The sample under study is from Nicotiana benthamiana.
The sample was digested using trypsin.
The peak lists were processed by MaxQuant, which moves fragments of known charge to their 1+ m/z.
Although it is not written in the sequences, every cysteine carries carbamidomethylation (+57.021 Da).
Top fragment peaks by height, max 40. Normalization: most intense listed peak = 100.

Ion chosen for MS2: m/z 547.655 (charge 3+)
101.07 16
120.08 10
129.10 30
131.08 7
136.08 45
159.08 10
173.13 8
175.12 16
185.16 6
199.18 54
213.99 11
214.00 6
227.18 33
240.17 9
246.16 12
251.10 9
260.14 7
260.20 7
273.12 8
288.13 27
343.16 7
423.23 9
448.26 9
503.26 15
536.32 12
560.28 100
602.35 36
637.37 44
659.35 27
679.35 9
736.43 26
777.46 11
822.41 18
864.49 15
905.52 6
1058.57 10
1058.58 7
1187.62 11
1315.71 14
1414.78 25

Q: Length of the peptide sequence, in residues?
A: A total of 14 residues.

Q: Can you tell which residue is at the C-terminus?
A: Arginine [R].

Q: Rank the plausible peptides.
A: LLVKEGHQVTLFTR
Estimated confidence: 99%

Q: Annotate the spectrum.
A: y1 175.12; y3 423.23; y4 536.32; y5 637.37; y6 736.43; y7 864.49; y9 1058.57; y10 1187.62; y11 1315.71; y12 1414.78; b2 227.18; b7 777.46; b8 905.52; a2 199.18; Q immonium 101.07; F immonium 120.08

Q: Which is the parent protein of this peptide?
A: Chloroplast stem-loop binding protein of 41 kDa b, chloroplastic (LOC104229826, A0A1U7X1U7, Nicotiana sylvestris), residues 72 to 85; number of other genes with the same peptide: 1.

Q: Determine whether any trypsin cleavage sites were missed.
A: Cleavage did not occur after K4; the total is 1.

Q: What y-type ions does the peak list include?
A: y1, y3, y4, y5, y6, y7, y9, y10, y11 and y12.

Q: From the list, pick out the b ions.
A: b2, b7 and b8.